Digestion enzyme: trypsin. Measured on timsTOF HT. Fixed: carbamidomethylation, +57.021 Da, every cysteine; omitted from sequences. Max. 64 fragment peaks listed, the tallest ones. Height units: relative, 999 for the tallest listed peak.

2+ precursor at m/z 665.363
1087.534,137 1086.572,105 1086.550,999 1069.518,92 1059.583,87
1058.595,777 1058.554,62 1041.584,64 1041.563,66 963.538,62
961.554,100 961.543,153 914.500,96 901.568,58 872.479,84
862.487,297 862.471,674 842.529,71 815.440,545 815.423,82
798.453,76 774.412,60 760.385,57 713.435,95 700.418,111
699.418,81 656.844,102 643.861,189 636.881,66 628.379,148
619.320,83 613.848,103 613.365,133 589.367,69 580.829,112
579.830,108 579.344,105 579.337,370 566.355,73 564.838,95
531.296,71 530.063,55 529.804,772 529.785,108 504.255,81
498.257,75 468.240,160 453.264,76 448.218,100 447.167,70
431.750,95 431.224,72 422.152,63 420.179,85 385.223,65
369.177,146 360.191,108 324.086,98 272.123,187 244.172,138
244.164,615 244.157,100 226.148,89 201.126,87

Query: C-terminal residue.
The residue is lysine (K).

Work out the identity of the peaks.
244.164 -> y_2; 628.379 -> y_5; 699.418 -> y_6; 862.471 -> y_7; 431.750 -> y_7(2+); 961.543 -> y_8; 1058.595 -> y_9; 529.804 -> y_9(2+); 579.337 -> y_10(2+); 272.123 -> b_2; 369.177 -> b_3; 468.240 -> b_4; 815.423 -> b_7; 1086.550 -> b_9; 1041.563 -> y_9-17; 1069.518 -> b_9-17; 1058.554 -> a_9; 656.844 -> precursor-17(2+); 360.191 -> internal-PVY; 431.224 -> internal-PVYA

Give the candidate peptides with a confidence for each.
[Carbamyl]-EVPVYAIRDPK
Confidence: 90%

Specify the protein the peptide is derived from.
glyceraldehyde-3-phosphate dehydrogenase (NAD(P)(+)) (phosphorylating) (NEF87_004364, A0ABY6HZS9), residues 71 to 81.